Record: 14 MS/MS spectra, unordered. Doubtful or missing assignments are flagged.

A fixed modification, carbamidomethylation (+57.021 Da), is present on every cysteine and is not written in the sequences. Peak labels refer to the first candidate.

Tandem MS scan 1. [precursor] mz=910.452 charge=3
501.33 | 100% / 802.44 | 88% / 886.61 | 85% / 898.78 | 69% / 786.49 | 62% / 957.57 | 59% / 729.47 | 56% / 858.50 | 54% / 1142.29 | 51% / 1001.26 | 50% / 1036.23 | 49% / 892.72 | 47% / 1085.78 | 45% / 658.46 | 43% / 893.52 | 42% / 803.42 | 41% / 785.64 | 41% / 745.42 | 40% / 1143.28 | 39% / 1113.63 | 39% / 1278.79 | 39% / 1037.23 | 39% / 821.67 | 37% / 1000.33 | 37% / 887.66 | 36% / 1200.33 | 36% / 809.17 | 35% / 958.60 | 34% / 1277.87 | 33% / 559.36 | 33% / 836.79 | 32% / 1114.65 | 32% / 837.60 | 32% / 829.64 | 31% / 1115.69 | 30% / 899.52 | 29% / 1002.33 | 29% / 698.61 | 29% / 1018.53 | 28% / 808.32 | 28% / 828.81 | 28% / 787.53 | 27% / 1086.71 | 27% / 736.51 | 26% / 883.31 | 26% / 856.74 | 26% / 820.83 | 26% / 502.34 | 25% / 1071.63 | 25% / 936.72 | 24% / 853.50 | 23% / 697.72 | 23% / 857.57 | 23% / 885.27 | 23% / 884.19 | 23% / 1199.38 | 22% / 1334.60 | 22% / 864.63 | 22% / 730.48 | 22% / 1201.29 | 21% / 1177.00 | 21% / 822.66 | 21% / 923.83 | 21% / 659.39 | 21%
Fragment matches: 559.36 is y5, 658.46 is y6, 659.39 is y6 13C, 729.47 is y7, 730.48 is y7 13C, 808.32 is b15 2+, 836.79 is b16 2+, 858.50 is y8, 885.27 is b8, 886.61 is b17 2+, 957.57 is y9, 958.60 is y9 13C, 1036.23 is b20 2+, 1085.78 is b21 2+, 1113.63 is y11, 1114.65 is y11 13C, 1142.29 is b22 2+, 1199.38 is y23 2+, 1277.87 is b25 2+, 1334.60 is b12
First choice: FSPGYMAMAHQLPIAGVVEAVIDGVR via the M+1 peak (0.35); alternatively FSPGYMAMAHQ(+0.98)LPIAGVVEAVIDGVR (0.35)
The 1 Da shift has two readings: isotope or deamidation.

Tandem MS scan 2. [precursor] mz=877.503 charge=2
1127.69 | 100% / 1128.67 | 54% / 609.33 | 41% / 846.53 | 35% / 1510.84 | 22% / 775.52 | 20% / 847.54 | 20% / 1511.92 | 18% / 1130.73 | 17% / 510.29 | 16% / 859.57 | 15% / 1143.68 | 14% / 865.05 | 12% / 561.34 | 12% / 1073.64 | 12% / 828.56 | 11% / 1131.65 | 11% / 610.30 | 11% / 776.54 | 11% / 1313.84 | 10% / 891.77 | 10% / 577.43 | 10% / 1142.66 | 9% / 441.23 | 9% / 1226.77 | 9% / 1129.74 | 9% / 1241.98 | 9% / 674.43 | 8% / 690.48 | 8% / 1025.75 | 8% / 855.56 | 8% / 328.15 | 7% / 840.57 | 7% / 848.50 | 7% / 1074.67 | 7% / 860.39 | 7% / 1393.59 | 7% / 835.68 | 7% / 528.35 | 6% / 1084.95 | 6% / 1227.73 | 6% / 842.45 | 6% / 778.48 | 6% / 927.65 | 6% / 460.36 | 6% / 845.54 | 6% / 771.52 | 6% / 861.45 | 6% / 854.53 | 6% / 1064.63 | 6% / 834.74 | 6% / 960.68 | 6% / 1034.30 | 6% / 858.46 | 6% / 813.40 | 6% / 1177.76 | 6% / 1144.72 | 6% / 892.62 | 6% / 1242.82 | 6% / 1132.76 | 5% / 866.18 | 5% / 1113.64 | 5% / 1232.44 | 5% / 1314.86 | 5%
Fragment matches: 328.15 is b3, 441.23 is b4, 510.29 is b5-H2O, 528.35 is b5, 577.43 is y5, 609.33 is b6-H2O, 610.30 is b6-H2O 13C, 690.48 is y6, 1064.63 is b10, 1127.69 is y10, 1128.67 is y10 13C, 1177.76 is b11, 1226.77 is y11, 1227.73 is y11 13C, 1313.84 is y12, 1314.86 is y12 13C, 1510.84 is b14, 1511.92 is b14 13C
First choice: (+42.01)-VADLSVPQLVLSFVPK (0.85)

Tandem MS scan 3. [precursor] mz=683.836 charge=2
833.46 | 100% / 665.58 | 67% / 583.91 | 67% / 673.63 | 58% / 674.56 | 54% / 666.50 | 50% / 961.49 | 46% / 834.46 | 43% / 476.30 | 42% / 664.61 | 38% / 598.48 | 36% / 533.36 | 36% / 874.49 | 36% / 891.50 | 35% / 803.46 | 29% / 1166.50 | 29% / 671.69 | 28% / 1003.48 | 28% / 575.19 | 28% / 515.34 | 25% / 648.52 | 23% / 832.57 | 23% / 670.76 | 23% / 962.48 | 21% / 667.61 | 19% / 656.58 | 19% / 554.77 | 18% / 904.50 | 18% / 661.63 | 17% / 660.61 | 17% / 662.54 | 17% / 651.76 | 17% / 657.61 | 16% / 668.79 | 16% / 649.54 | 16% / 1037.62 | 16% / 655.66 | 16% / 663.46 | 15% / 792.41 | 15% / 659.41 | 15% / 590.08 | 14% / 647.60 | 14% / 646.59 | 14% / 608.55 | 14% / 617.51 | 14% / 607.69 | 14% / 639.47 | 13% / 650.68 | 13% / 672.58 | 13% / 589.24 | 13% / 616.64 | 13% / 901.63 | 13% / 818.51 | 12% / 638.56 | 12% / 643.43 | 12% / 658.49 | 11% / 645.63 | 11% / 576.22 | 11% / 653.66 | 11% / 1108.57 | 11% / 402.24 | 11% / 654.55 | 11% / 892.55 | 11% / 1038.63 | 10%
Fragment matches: 402.24 is y7 2+, 476.30 is y4, 583.91 is y10 2+, 792.41 is b7, 803.46 is y7, 874.49 is y8, 891.50 is b8, 892.55 is b8 13C, 1003.48 is y9, 1166.50 is y10
First choice: SLYEADLVDE(+14.02)AK (0.70); alternatively SLYEADLVD(+14.02)EAK (0.20)
Localization is not certain.

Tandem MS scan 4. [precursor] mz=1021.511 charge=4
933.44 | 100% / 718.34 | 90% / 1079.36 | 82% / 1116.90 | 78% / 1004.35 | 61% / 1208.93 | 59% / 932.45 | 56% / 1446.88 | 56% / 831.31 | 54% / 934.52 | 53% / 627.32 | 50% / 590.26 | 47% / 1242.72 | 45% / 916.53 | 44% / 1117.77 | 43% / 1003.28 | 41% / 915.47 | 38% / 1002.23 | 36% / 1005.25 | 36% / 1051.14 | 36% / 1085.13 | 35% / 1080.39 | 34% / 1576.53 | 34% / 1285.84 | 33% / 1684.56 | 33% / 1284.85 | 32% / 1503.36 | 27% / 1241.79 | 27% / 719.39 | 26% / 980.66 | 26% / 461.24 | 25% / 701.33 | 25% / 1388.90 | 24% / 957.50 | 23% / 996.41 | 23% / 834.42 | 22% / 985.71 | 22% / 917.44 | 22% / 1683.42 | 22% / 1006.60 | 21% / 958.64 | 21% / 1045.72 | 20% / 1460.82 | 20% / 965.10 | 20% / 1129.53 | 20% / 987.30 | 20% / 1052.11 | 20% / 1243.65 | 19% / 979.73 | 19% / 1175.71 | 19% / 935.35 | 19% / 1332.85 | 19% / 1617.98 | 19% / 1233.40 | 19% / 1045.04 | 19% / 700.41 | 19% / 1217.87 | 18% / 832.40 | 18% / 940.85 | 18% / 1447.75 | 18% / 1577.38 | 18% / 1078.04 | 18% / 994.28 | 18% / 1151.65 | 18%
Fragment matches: 461.24 is y4, 590.26 is y5, 701.33 is y6-NH3, 718.34 is y6, 719.39 is y6 13C, 831.31 is y7, 832.40 is y7 13C, 834.42 is b8, 915.47 is b9-H2O or y8-NH3, 932.45 is y8, 933.44 is b9, 934.52 is b9 13C, 985.71 is y27 3+, 1051.14 is y29 3+, 1079.36 is y9, 1080.39 is y9 13C, 1129.53 is b11, 1242.72 is y22 2+ or b12, 1388.90 is b27 2+, 1576.53 is b30 2+, 1617.98 is b31-H2O 2+, 1683.42 is b32 2+
First choice: LATEFSGQVPVLNAGDGSNQHPTQTLLDLFTIQETQGR (0.85)

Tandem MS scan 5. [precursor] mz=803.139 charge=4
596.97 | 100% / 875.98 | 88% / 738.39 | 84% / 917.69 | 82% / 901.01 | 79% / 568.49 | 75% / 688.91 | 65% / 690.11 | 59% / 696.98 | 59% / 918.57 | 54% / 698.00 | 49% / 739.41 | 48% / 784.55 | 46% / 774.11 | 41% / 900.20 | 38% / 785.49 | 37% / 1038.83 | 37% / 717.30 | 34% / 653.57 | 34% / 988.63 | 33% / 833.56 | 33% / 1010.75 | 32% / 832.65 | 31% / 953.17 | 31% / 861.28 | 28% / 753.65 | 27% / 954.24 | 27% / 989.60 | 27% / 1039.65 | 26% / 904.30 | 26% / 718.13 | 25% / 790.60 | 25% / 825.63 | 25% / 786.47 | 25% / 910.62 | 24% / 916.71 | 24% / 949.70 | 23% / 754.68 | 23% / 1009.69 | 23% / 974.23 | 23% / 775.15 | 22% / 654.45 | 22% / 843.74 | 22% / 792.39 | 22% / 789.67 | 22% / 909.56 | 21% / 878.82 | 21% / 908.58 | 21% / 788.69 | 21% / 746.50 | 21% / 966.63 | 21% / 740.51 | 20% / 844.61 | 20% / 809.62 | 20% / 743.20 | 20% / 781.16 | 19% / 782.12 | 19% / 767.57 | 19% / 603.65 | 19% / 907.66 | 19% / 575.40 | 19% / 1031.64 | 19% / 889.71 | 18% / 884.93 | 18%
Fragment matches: nothing assigned
First choice: unknown

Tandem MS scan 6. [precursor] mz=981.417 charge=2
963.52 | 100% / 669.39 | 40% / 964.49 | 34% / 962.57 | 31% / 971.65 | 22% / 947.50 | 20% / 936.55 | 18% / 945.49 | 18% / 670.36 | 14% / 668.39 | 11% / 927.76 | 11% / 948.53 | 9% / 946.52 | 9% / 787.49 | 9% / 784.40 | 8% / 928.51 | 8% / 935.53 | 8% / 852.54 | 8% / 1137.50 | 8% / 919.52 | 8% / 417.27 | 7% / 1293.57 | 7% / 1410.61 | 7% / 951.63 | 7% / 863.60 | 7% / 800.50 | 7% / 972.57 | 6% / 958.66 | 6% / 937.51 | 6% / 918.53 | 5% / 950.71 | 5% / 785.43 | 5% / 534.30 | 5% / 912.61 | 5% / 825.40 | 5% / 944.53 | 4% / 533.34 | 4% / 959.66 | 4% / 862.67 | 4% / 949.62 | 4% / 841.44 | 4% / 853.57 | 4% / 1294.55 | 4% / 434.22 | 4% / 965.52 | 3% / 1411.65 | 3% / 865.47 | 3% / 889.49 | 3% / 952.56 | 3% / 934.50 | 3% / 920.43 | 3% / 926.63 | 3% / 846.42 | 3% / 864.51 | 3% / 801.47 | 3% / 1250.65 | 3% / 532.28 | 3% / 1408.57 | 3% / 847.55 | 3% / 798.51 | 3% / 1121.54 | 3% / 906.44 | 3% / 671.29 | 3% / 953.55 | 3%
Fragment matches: nothing assigned
First choice: unknown

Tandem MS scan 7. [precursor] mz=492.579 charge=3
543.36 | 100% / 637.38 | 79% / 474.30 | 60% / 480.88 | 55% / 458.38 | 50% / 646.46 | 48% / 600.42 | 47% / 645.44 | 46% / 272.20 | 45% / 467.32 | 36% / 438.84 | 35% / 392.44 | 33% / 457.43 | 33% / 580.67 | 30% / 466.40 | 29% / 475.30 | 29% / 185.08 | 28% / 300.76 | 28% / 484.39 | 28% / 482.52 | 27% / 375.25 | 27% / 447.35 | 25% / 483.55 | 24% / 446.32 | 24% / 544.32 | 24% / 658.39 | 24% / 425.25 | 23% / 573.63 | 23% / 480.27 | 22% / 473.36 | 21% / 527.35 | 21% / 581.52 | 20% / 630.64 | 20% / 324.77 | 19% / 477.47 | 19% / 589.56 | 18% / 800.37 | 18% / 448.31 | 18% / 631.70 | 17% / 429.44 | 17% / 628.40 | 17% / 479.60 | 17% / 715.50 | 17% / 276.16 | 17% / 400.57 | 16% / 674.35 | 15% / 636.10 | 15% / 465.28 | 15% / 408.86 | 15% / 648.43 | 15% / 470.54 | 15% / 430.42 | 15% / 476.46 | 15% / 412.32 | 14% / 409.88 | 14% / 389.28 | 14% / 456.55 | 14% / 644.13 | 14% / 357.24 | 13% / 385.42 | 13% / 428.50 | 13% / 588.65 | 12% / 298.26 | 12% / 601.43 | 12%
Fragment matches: nothing assigned
First choice: unidentified

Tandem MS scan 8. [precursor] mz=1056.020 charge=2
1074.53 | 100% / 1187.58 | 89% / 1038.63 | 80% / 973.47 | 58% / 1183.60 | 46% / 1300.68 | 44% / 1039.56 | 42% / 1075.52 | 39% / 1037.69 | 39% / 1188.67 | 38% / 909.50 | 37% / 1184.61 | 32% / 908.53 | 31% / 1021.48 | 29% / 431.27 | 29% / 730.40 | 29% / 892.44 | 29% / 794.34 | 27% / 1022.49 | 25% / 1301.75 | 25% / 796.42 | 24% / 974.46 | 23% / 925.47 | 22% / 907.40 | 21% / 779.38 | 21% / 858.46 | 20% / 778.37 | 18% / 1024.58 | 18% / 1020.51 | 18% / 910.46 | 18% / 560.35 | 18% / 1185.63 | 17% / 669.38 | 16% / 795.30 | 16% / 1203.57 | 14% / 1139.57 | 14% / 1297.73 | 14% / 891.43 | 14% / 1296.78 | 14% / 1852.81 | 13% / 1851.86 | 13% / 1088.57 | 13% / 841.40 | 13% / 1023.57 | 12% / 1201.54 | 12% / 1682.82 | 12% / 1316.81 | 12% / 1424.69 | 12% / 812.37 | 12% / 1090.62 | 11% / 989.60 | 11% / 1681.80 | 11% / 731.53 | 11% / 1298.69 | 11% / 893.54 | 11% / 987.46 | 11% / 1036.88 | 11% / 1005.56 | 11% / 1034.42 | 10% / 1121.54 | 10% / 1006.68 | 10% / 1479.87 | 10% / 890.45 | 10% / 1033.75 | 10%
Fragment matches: nothing assigned
First choice: unassigned

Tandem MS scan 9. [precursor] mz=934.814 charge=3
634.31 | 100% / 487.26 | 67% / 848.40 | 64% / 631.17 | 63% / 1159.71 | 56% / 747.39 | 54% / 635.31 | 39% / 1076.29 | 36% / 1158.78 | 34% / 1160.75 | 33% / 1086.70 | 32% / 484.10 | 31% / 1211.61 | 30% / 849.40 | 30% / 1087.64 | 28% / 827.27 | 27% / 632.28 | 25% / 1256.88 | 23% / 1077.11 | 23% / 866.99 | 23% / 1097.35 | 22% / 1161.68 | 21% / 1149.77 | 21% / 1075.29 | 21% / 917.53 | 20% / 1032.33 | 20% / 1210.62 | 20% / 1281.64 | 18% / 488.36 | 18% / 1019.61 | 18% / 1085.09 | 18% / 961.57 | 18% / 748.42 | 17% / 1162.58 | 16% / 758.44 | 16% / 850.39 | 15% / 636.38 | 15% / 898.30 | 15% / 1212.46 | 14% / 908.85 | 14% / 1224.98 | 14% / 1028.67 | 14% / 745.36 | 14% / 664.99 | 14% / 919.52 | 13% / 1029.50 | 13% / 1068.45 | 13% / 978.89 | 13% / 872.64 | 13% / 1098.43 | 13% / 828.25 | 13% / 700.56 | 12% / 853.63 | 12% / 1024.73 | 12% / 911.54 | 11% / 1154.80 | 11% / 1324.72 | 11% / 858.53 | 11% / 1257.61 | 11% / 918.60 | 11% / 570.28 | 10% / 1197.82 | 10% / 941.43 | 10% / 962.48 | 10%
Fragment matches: 484.10 is b5, 487.26 is y5, 488.36 is y5 13C, 631.17 is b6, 632.28 is b6 13C, 634.31 is y6, 635.31 is y6 13C, 747.39 is y7, 748.42 is y7 13C, 827.27 is b8, 828.25 is b8 13C, 848.40 is y8, 849.40 is y8 13C, 853.63 is y16 2+, 941.43 is b9, 961.57 is y9, 962.48 is y9 13C, 1019.61 is b20-H2O 2+, 1028.67 is b20 2+, 1076.29 is b21-H2O 2+, 1085.09 is b21 2+, 1086.70 is y21 2+, 1097.35 is b11, 1098.43 is b11 13C, 1149.77 is b22-H2O 2+, 1158.78 is b22 2+, 1210.62 is b12, 1224.98 is y23 2+, 1256.88 is b24 2+, 1257.61 is y12-NH3, 1281.64 is b13
First choice: GEPAEFPVNGVIAGW(+3.99)IEALTLM(+15.99)PVGSK (0.85)

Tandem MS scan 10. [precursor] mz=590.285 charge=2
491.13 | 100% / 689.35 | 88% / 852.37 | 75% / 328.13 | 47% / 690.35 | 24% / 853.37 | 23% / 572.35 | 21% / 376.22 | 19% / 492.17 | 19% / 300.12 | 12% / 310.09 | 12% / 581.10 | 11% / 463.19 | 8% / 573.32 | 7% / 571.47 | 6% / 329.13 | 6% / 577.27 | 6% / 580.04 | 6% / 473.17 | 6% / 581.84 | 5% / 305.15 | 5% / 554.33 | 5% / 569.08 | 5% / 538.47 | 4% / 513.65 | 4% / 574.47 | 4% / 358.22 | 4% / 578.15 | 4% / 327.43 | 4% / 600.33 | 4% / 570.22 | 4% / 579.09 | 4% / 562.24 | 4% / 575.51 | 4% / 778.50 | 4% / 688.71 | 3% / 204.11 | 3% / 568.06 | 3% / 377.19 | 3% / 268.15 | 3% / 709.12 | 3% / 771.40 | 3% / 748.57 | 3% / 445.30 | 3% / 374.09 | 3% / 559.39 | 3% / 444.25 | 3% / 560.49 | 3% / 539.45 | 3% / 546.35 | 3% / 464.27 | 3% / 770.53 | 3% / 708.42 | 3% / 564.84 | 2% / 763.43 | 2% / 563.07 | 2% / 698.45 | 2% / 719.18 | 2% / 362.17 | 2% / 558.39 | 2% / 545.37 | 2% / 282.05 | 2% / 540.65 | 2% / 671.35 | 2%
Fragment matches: 204.11 is y2, 300.12 is a2, 305.15 is y3, 310.09 is b2-H2O, 328.13 is b2, 358.22 is y4-H2O, 376.22 is y4, 377.19 is y4 13C, 463.19 is a3, 491.13 is b3 or y5, 562.24 is a4, 572.35 is b4-H2O or y6-H2O, 581.10 is precursor-H2O 2+, 689.35 is y7, 690.35 is y7 13C, 852.37 is y8, 853.37 is y8 13C
First choice: (+26.02)-DWYVVDATGK (0.85)

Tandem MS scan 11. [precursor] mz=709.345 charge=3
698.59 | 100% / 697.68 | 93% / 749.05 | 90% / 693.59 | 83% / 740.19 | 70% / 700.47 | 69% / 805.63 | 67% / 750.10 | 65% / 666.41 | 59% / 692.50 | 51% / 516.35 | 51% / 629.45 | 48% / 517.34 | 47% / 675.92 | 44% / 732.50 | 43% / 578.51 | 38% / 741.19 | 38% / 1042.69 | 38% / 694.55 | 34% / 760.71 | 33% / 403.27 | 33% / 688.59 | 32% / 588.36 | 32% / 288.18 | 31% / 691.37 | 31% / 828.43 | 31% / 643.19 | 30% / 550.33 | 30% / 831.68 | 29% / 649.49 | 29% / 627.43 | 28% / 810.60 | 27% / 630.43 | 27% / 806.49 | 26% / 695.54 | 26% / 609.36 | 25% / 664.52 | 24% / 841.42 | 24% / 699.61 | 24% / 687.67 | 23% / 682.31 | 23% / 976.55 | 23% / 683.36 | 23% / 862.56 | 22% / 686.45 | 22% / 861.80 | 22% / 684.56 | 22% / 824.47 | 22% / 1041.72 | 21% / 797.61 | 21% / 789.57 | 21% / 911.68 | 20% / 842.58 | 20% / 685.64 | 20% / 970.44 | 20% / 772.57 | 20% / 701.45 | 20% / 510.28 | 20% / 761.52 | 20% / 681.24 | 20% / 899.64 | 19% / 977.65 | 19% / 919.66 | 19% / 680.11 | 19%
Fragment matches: 288.18 is y2, 403.27 is y3, 516.35 is y4, 550.33 is b9 2+, 629.45 is y5, 643.19 is y11 2+, 700.47 is y6, 701.45 is y6 13C, 828.43 is y7, 841.42 is b7, 862.56 is b15 2+, 899.64 is y8, 970.44 is b8, 976.55 is b17 2+
First choice: DGQYYLTEQ(+0.98)QAQAILDLR (0.60); alternatively DGQYYLTEQQ(+0.98)AQAILDLR (0.30); alternatively DGQYYLTEQQAQAILDLR via the M+1 peak (0.05)

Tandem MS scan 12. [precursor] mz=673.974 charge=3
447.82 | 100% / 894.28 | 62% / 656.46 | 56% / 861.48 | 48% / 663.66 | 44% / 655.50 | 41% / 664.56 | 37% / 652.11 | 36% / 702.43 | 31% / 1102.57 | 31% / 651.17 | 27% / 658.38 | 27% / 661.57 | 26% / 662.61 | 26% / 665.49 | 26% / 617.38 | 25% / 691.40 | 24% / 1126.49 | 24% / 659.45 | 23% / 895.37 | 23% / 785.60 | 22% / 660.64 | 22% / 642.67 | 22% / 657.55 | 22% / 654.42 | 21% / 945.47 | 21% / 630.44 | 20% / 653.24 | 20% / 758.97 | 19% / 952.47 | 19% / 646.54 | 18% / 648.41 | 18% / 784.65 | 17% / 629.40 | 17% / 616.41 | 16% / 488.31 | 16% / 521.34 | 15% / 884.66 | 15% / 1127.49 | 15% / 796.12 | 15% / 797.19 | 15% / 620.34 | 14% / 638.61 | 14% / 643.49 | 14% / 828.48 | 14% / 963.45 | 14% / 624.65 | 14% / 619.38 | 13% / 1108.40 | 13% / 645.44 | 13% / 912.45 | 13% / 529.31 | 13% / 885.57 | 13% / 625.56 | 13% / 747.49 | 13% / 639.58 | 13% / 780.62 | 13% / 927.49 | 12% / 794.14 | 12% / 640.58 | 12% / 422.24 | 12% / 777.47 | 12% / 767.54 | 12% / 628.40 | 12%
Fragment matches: 447.82 is y8 2+, 529.31 is y9 2+, 616.41 is y11 2+, 617.38 is b6, 702.43 is y13 2+, 758.97 is y14 2+, 894.28 is y8, 895.37 is y8 13C, 963.45 is b10, 1126.49 is b11, 1127.49 is b11 13C
First choice: YGVIALGDSSYPNFCN(+0.98)GGK (0.60); alternatively YGVIALGDSSYPN(+0.98)FCNGGK (0.10)
Localization is not certain.

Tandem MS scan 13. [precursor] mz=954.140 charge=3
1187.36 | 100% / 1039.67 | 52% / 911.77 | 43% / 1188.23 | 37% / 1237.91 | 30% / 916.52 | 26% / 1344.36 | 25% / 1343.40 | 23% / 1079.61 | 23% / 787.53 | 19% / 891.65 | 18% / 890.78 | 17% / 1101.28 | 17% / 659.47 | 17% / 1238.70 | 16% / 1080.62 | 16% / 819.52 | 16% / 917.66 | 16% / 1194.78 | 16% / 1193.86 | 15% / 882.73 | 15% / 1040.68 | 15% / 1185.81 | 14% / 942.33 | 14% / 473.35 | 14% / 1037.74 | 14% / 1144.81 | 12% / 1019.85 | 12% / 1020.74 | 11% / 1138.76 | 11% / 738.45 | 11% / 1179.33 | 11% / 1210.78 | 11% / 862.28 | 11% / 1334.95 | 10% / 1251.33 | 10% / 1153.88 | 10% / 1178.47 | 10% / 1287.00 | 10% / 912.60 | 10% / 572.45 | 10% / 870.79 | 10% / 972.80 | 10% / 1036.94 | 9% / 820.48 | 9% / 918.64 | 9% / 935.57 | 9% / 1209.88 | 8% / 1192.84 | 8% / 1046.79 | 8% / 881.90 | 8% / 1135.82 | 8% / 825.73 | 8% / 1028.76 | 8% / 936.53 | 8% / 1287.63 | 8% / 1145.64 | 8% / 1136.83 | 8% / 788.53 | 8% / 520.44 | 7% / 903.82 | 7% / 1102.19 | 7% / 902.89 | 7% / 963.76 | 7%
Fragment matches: 473.35 is y4, 572.45 is y5, 659.47 is y6, 787.53 is y7, 788.53 is y7 13C, 891.65 is b16 2+, 916.52 is y8, 917.66 is y8 13C, 1028.76 is b18-H2O 2+, 1037.74 is b18 2+, 1079.61 is y9, 1080.62 is y9 13C, 1138.76 is y19 2+, 1185.81 is b21-H2O 2+, 1187.36 is y20 2+, 1192.84 is y10, 1194.78 is b21 2+, 1237.91 is y21 2+
First choice: GTN(+0.98)LTPEQALDRLEELYEQSVNALR (0.35); alternatively GTNLTPEQ(+0.98)ALDRLEELYEQSVNALR (0.20); alternatively GTNLTPEQALDRLEELYEQSVNALR via the M+1 peak (0.20); alternatively GTNLTPEQALDRLEELYEQ(+0.98)SVNALR (0.10)

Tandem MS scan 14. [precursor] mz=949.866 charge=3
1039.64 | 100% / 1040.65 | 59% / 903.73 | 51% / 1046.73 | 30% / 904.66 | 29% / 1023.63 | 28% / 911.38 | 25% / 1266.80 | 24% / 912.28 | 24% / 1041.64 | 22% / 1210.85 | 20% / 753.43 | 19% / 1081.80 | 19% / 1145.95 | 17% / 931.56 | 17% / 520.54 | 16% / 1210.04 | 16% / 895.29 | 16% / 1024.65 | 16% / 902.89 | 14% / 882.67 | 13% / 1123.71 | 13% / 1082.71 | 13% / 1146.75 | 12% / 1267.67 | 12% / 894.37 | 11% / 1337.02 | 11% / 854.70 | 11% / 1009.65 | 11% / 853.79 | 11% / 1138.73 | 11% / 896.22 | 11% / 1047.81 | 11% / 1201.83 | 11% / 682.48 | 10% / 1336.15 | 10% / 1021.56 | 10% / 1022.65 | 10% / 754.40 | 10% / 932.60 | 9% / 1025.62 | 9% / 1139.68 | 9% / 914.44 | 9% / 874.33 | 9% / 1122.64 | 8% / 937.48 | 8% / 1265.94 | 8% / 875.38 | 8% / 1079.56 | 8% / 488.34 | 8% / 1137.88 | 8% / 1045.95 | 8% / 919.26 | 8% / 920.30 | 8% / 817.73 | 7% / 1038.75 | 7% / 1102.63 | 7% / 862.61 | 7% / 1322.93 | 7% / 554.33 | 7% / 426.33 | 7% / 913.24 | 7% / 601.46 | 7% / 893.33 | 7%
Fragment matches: 882.67 is b9, 919.26 is y19 2+, 1009.65 is y10, 1079.56 is b12-H2O, 1122.64 is y11-H2O, 1337.02 is b29 2+
First choice: TKVKALLAGGASAIVIAAAMLGGNHGLEGR via the M+1 peak (0.40); alternatively IQEIERQLLMVLLENIPEQSARPK (0.05)
More than one sequence is compatible with the scan.

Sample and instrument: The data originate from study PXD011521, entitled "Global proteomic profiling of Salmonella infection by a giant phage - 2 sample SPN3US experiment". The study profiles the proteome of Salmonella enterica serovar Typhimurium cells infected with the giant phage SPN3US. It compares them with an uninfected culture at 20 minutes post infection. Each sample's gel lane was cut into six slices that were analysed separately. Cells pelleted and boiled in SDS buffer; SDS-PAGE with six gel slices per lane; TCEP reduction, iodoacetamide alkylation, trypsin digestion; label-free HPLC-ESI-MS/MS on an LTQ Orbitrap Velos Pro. Proteolysis: trypsin. Instrument: LTQ Orbitrap Velos. Fragment masses are of low resolution, good to about 0.5 m/z.